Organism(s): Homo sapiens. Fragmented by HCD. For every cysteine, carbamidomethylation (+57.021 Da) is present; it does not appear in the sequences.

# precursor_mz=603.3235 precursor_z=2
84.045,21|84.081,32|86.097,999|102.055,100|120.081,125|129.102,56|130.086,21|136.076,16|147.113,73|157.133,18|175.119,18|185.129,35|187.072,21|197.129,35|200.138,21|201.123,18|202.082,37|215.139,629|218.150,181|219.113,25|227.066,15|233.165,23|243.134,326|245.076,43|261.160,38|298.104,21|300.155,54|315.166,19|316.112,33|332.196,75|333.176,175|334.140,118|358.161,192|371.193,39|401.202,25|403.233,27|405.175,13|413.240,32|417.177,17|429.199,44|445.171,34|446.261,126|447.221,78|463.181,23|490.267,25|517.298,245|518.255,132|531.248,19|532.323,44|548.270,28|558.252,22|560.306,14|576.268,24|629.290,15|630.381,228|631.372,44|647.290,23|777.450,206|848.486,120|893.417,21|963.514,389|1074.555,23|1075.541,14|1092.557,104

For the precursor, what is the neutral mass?
Evaluating 2 × (m/z − 1.00728) gives 1204.632 Da.

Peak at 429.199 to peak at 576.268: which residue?
The peaks are 147.069 apart, matching phenylalanine (F) with residue mass 147.068.

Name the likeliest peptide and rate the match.
1. LEDAFLAIDAK, 99%

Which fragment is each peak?
147.113 y1 | 218.150 y2 | 333.176 y3 | 446.261 y4 | 517.298 y5 | 630.381 y6 | 777.450 y7 | 848.486 y8 | 963.514 y9 | 1092.557 y10 | 243.134 b2 | 358.161 b3 | 429.199 b4 | 576.268 b5 | 129.102 y1-H2O | 130.086 y1-NH3 | 200.138 y2-H2O | 201.123 y2-NH3 | 315.166 y3-H2O | 1074.555 y10-H2O | 558.252 b5-H2O | 215.139 a2 | 401.202 a4 | 548.270 a5 | 157.133 internal LA-CO | 185.129 internal LA | 187.072 internal DA | 219.113 internal AF | 227.066 internal ED-H2O | 233.165 internal FL-CO | 245.076 internal ED | 261.160 internal FL | 298.104 internal EDA-H2O | 300.155 internal AID | 316.112 internal EDA | 332.196 internal AFL | 334.140 internal DAF | 371.193 internal AIDA | 403.233 internal AFLA | 413.240 internal LAID | 447.221 internal DAFL | 463.181 internal EDAF | 84.045 immonium E-H2O | 84.081 immonium K-NH3 | 86.097 immonium L/I | 102.055 immonium E | 120.081 immonium F

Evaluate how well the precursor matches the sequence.
From the calculated m/z, 603.3243, an error of -1.2 ppm follows.

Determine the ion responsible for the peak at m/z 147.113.
You are looking at y1 at m/z 147.113, which corresponds to the last residue (K), charge 1+.

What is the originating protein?
Protein phosphatase 1G (PPM1G, O15355), residues 94 to 104.